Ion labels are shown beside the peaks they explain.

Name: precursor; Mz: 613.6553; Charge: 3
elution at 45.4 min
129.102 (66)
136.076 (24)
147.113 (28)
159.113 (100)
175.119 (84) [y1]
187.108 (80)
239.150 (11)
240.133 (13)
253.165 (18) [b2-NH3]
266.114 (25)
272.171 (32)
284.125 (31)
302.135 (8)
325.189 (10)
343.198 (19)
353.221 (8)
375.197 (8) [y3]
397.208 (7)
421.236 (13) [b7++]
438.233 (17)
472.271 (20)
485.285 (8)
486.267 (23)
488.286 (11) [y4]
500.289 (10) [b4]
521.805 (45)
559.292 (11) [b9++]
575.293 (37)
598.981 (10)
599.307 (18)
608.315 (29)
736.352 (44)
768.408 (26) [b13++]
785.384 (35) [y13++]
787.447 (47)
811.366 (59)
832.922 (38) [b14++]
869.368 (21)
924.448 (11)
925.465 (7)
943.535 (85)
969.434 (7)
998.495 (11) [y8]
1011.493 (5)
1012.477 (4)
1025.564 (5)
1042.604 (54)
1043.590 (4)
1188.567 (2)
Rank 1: LRETGQRFESFLAER
ID confidence: near certain, 99%
Chemical formula: C80H127N25O25
Precursor error: +0.3 ppm
Intensity explained: 21%
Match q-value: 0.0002
Organism: Mus musculus
Measured neutral mass: 1837.944 Da

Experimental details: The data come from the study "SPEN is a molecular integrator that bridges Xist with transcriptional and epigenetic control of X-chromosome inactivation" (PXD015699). In terms of species, the sample is from Mus musculus. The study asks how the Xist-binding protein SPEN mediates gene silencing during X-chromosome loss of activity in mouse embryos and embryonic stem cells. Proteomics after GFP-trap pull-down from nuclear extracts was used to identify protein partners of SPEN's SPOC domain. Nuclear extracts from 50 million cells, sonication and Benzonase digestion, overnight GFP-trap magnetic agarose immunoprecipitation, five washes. The sample: material: nuclear extract; extract: GFP-trap immunoprecipitate. Proteins were subjected to digestion with trypsin. Instrument: Q Exactive HF-X, HCD.